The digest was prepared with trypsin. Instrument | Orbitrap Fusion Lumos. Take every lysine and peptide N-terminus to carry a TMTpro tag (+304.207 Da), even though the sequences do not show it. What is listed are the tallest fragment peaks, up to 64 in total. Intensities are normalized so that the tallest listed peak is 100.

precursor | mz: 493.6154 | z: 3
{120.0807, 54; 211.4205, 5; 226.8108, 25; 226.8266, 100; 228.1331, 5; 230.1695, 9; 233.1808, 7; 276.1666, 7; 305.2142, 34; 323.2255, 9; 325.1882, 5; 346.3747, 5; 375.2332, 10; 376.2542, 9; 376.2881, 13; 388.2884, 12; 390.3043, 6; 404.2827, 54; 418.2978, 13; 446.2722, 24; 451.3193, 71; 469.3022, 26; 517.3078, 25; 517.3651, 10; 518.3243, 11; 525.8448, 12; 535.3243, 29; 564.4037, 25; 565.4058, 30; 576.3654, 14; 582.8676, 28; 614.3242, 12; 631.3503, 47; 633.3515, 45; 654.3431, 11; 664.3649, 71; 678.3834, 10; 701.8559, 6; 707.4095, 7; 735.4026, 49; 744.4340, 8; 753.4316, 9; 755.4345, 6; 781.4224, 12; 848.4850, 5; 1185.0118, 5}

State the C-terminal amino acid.
It is arginine (R).

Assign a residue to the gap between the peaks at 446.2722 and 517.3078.
The observed gap, 71.0356, agrees with the residue mass of alanine (A), 71.0371.

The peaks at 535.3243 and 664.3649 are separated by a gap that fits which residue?
A difference of 129.0406 is observed; it matches glutamate (E), residue mass 129.0426.

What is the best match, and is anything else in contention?
1. VMEALNAASLR [high]

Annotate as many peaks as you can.
305.21 is intact tag, 375.23 is y3, 376.29 is a1, 404.28 is b1, 446.27 is y4, 517.31 is y5, 535.32 is b2, 614.32 is y6-NH3, 631.35 is y6, 664.36 is b3, 707.41 is a4, 735.40 is b4, 744.43 is y7, 848.49 is b5

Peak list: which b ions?
b1, b2, b3, b4 and b5.

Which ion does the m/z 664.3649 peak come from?
That's b3 at m/z 664.3649, in other words the first 3 residues (VME), charge 1+.